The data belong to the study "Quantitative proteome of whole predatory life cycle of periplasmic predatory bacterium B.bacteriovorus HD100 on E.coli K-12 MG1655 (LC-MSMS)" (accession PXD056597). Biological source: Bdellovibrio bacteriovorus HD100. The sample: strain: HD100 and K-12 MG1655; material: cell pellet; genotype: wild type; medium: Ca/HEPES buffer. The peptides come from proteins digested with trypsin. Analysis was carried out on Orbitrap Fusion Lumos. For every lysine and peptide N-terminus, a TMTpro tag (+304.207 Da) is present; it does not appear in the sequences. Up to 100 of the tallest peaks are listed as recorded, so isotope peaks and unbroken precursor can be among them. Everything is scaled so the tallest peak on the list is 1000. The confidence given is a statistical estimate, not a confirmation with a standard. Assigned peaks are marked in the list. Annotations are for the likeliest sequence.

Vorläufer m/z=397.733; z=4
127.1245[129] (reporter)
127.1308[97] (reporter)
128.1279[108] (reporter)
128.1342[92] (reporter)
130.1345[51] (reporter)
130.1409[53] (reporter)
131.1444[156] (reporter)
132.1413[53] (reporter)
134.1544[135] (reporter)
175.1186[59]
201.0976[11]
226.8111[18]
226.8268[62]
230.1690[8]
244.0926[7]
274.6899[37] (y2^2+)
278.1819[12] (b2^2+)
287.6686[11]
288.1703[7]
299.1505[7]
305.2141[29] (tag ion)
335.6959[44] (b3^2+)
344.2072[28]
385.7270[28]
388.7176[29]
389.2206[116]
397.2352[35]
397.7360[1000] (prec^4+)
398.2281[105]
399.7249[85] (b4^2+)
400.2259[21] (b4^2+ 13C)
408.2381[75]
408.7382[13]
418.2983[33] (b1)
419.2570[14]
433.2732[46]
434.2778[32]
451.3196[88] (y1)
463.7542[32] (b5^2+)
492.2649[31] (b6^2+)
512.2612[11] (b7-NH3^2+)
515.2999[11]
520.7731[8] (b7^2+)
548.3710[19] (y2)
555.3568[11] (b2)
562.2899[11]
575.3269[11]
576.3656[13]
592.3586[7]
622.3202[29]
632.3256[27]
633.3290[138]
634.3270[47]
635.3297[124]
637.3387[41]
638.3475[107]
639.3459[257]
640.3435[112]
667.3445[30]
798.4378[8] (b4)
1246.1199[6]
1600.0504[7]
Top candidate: IHDQQGGPK
Confidence: almost certain
Runners-up: none
Chemical formula: C57[13C]14H116N16[15N]4O20; Matched intensity: 58%; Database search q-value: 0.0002; Organism: Bdellovibrio bacteriovorus; Precursor neutral mass: 1586.903 Da; Stretches of unproven order: none